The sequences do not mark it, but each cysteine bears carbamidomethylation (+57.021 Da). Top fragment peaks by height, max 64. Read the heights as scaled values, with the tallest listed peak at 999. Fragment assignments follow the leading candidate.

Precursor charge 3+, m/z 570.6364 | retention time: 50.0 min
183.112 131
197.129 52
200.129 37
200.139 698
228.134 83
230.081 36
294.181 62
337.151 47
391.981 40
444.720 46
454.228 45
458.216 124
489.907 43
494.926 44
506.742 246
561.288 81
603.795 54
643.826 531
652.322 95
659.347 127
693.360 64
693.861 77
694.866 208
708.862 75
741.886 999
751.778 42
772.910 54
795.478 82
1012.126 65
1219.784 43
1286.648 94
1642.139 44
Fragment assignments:
294.181	y2
795.478	y7
1286.648	y11
643.826	y11++
693.360	y12++
741.886	y13++
494.926	y13+++
228.134	b2
772.910	b14++
200.139	a2
197.129	int(PV)
693.861	y12++ 13C
Rank 1: NLPVPNLEPPPPLKF with a calcium ion in place of two protons (+37.947 Da); the site is not settled
Match probability: 40%
Precursor neutral mass: 1708.887 Da

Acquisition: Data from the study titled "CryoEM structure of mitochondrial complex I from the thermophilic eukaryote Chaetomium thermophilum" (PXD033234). Sample: Thermochaetoides thermophila. Sample conditions: material: purified mitochondrial complex I. For digestion, trypsin was used. Instrument and fragmentation method: Orbitrap Fusion Lumos, HCD.